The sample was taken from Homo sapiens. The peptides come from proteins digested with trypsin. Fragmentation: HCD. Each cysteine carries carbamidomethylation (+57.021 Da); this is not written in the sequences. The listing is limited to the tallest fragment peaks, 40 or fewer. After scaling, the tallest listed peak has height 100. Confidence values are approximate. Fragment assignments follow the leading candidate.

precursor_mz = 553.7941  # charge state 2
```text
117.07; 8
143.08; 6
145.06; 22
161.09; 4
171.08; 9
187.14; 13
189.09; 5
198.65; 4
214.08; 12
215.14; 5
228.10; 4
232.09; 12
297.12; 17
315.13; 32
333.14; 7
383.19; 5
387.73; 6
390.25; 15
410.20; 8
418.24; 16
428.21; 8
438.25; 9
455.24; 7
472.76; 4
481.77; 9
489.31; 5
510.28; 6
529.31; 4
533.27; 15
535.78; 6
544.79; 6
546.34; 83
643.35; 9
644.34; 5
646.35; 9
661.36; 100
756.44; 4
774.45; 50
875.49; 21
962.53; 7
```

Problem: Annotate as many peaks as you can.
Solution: y_3 +SRK = 390.25; y_4 +V = 489.31; y_5 +G = 546.34; y_6 +D = 661.36; y_7 +L = 774.45; y_7++ = 387.73; y_8 +T = 875.49; y_8++ = 438.25; y_9 +S = 962.53; y_9++ = 481.77; y_10++ +G = 510.28; b_2 +SG = 145.06; b_3 +S = 232.09; b_4 +T = 333.14; y_5-NH3 = 529.31; y_6-H2O = 643.35; y_6-NH3 = 644.34; y_7-H2O = 756.44; y_9-H2O++ = 472.76; b_3-H2O = 214.08; b_4-H2O = 315.13; b_5-H2O = 428.21; a_2 = 117.07; p-H2O++ = 544.79; internal ST-CO = 161.09; internal ST-H2O = 171.08; internal TL-CO = 187.14; internal ST = 189.09; internal TL = 215.14

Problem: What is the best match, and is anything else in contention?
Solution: SGSTLDGVSRK
Chance of being right: 99%

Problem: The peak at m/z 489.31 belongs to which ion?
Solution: The m/z 489.31 peak is y_4, meaning the last 4 residues (VSRK), charge 1+.

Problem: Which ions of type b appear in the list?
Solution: b2, b3 and b4.